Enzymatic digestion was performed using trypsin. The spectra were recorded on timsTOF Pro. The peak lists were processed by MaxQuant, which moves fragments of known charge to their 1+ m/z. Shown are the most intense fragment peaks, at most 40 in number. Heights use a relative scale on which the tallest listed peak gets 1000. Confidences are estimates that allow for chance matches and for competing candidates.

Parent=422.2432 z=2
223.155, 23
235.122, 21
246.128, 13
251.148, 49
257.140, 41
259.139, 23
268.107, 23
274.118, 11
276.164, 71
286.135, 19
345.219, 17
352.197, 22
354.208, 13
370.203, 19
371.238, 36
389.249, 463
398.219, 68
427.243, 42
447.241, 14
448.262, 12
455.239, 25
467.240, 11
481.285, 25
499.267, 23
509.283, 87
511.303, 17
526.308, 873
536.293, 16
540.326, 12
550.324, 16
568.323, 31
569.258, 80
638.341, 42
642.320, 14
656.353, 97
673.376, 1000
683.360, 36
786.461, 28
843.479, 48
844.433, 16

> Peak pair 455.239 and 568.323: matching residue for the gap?
Gap: 113.084 | Match: leucine or isoleucine (L/I) | Residue mass: 113.084

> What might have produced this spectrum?
GIFHLTR (confidence 0.99)

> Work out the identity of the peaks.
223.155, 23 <int(HL-CO)>
235.122, 21 <unassigned>
246.128, 13 <unassigned>
251.148, 49 <int(HL)>
257.140, 41 <unassigned>
259.139, 23 <y2-NH3>
268.107, 23 <unassigned>
274.118, 11 <unassigned>
276.164, 71 <y2>
286.135, 19 <unassigned>
345.219, 17 <unassigned>
352.197, 22 <int(HLT)>
354.208, 13 <unassigned>
370.203, 19 <unassigned>
371.238, 36 <y3-H2O>
389.249, 463 <y3>
398.219, 68 <int(IFH)>
427.243, 42 <a4>
447.241, 14 <unassigned>
448.262, 12 <unassigned>
455.239, 25 <b4>
467.240, 11 <unassigned>
481.285, 25 <unassigned>
499.267, 23 <int(FHLT)>
509.283, 87 <y4-NH3>
511.303, 17 <int(IFHL)>
526.308, 873 <y4>
536.293, 16 <unassigned>
540.326, 12 <a5>
550.324, 16 <unassigned>
568.323, 31 <b5>
569.258, 80 <unassigned>
638.341, 42 <unassigned>
642.320, 14 <unassigned>
656.353, 97 <y5-NH3>
673.376, 1000 <y5>
683.360, 36 <unassigned>
786.461, 28 <y6>
843.479, 48 <p>
844.433, 16 <unassigned>

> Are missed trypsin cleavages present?
Count: 0.

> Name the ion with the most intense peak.
At m/z 673.376: y5, corresponding to the last 5 residues (FHLTR), charge 1+.

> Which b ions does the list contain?
b4 and b5.

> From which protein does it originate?
Obg-like ATPase 1 (Ola1, Q9CZ30), residues 119 to 125.